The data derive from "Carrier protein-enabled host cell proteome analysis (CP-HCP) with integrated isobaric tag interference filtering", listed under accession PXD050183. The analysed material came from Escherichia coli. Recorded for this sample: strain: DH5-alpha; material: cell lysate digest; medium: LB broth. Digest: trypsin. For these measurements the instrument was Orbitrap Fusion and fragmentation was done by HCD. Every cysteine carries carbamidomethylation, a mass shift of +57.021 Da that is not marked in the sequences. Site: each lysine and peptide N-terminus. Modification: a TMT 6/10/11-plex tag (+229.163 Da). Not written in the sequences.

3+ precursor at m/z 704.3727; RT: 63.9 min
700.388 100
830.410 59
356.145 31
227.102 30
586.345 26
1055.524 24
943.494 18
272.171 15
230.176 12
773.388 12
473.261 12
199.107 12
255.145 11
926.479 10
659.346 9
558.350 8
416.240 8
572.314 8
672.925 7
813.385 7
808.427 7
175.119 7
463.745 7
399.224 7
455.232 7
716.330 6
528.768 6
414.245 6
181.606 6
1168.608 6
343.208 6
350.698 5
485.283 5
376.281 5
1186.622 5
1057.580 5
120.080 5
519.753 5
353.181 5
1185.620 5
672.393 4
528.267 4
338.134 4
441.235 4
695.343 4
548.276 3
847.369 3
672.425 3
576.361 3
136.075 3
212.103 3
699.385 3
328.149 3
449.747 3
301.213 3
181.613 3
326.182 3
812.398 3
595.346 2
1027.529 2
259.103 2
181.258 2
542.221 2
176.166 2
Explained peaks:
  175.119 y1
  272.171 y2
  343.208 y3
  414.245 y4
  485.283 y5
  572.314 y6
  659.346 y7
  773.388 y8
  830.410 y9
  943.494 y10
  1185.620 y12
  700.388 b5
  926.479 b7
  1055.524 b8
  1168.608 b9
  255.145 y2-NH3
  326.182 y3-NH3
  812.398 y9-H2O
  813.385 y9-NH3
  1027.529 a8
  199.107 int(PE-CO)
  212.103 int(NP)
  227.102 int(PE)
  259.103 int(GNS)
  338.134 int(PEE-H2O)
  356.145 int(PEE)
  1186.622 y12+i
Proposed sequence: ADGINPEELLGNSSAAAPR, 99%
Elemental formula: C86[13C]4H148N25[15N]O32
Precursor error: +5.0 ppm
Intensity explained: 66%
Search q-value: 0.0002
Species: Escherichia coli
Neutral mass: 2110.096 Da
Residues whose order the peaks leave open: A1-N5, P6-E7